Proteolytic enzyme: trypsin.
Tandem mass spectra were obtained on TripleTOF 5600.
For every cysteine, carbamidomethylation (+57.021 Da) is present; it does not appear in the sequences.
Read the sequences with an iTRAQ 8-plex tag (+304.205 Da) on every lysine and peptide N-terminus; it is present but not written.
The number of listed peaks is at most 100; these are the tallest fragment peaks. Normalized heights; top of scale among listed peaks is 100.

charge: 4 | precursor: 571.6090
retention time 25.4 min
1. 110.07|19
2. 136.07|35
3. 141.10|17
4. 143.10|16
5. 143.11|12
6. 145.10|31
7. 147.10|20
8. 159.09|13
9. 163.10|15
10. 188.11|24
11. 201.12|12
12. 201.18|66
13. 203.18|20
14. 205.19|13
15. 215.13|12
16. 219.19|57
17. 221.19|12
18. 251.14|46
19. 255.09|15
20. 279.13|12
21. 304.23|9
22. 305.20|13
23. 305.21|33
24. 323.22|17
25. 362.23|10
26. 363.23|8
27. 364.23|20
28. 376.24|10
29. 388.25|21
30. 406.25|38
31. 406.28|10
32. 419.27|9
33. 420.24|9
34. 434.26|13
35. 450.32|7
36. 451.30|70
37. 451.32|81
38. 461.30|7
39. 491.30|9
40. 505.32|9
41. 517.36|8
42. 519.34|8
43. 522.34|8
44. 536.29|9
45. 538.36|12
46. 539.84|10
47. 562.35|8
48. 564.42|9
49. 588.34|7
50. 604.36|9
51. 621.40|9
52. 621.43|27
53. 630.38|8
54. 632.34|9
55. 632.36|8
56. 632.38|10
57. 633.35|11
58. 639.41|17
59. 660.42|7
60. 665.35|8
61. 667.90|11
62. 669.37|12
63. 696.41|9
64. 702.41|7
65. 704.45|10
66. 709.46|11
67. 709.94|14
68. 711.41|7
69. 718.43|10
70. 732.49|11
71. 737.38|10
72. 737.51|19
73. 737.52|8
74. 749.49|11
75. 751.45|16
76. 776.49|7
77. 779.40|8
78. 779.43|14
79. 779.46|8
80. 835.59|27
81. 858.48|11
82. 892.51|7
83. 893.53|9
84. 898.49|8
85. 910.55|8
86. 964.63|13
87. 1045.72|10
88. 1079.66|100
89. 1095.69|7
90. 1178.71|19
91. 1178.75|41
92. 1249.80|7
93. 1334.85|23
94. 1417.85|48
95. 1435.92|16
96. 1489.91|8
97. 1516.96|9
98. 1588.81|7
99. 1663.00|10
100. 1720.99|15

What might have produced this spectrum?
KVQDVVGTVQGIK (prob. 99%)

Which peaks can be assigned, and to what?
451.32: y1
621.43: y3
639.41: b6^2+
709.94: b8-NH3^2+
718.43: b8^2+
737.51: b1
749.49: y4
964.63: b3
1079.66: b4
1178.75: b5
1334.85: b7
1417.85: b8-H2O
1516.96: b9-H2O
1663.00: b10